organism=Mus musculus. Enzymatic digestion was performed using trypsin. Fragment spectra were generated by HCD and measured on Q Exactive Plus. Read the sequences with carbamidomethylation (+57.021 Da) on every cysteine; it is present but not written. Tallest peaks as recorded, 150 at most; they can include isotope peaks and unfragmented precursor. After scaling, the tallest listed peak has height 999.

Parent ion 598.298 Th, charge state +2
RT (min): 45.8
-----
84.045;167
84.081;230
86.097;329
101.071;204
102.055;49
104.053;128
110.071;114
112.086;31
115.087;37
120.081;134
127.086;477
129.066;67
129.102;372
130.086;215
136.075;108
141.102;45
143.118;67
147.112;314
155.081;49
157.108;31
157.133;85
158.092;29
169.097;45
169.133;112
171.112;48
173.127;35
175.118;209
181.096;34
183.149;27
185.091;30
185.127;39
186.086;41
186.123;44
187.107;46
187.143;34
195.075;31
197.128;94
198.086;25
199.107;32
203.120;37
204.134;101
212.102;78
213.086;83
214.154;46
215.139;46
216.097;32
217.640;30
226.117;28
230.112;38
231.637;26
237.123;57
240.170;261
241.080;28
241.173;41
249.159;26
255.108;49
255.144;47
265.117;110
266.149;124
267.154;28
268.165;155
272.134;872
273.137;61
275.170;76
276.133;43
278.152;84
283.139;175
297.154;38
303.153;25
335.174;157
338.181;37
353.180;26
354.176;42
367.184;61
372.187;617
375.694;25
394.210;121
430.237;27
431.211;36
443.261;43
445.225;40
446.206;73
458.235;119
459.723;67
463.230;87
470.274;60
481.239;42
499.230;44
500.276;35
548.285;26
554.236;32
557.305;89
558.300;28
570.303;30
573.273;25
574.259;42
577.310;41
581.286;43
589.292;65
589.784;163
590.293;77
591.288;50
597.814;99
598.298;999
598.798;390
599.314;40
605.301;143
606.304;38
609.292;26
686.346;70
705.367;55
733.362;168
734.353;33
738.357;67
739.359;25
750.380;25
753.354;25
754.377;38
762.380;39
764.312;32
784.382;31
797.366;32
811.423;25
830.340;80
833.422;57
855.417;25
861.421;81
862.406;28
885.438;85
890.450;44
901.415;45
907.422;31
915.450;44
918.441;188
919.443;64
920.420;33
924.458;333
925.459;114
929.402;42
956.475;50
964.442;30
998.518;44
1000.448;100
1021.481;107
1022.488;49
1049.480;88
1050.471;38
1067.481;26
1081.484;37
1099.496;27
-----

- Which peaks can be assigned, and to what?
  84.045 is Imm-Q-NH3, 84.081 is Imm-K-NH3, 101.071 is Imm-Q, 104.053 is Imm-M, 112.086 is Imm-R-NH3, 120.081 is Imm-F, 129.102 is y1-H2O, 130.086 is y1-NH3, 147.112 is y1, 255.108 is b2-NH3, 272.134 is b2, 273.137 is b2 iso1, 278.152 is y2, 303.153 is b5(2+), 335.174 is y3, 367.184 is b6(2+), 430.237 is a4, 431.211 is b7(2+), 445.225 is y4-H2O, 446.206 is y4-NH3, 458.235 is b4, 459.723 is b8(2+), 463.230 is y4, 574.259 is y5-NH3, 577.310 is a5, 589.292 is prec-H2O(2+), 589.784 is prec-NH3(2+), 591.288 is y5, 598.298 is prec(2+), 598.798 is prec(2+) iso1, 605.301 is b5, 606.304 is b5 iso1, 705.367 is a6, 733.362 is b6, 738.357 is y6, 739.359 is y6 iso1, 833.422 is a7, 861.421 is b7, 890.450 is a8, 901.415 is b8-NH3, 918.441 is b8, 919.443 is b8 iso1, 924.458 is y8, 925.459 is y8 iso1, 1021.481 is y9-H2O, 1022.488 is y9-H2O iso1, 1049.480 is b9

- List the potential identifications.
  RN[Deamidated]SVFQQGMK
P(correct): 99%

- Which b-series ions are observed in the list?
  b2, b4, b5, b6, b7, b8 and b9.